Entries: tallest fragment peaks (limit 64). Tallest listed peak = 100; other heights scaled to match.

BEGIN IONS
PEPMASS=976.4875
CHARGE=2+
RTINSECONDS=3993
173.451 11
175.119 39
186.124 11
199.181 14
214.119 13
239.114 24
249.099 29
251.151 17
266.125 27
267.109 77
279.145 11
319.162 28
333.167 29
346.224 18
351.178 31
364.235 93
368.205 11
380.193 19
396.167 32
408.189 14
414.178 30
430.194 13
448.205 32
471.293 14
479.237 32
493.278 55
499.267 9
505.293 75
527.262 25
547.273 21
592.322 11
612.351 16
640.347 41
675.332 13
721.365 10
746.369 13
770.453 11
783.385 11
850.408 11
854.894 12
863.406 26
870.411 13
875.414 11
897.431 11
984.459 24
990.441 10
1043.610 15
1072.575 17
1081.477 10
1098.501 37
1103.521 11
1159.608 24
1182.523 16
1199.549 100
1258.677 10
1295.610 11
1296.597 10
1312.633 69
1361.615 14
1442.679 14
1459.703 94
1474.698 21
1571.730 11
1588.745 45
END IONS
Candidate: IIHEFITNSNYDAMKR (0.99)
Formula: C86H134N24O26S; Precursor error: -0.9 ppm; Backbone bonds with an ion: 11 of 15; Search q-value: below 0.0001; Neutral mass: 1950.960 Da
Fragment matches:
y10	1199.549
y12	1459.703
b3	364.235
internal-HE	267.109
y4	505.293
y11	1312.633
b4	493.278
y13	1588.745
b5	640.347
y1	175.119
y9	1098.501
internal-HEF-H2O	396.167
internal-HEF	414.178
internal-HE-H2O	249.099
y14(2+)	863.406
internal-IHEF	527.262
internal-HE-CO	239.114
y8	984.459
internal-IHE	380.193
b3-H2O	346.224
internal-IH	251.151
a5	612.351
y10-NH3	1182.523
a2	199.181
y12-NH3	1442.679
y14-NH3(2+)	854.894
y7	897.431
y6	783.385
y11-NH3	1295.610
y13-NH3	1571.730
y9-NH3	1081.477

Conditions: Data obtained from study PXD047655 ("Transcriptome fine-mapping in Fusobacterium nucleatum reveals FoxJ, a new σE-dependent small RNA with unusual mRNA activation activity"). Derived from Fusobacterium nucleatum subsp. nucleatum ATCC 23726. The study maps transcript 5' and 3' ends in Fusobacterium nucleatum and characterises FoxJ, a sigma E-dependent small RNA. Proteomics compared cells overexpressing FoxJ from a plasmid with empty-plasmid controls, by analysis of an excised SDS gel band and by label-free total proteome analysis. Protease used: trypsin. Measured on Orbitrap Fusion (HCD).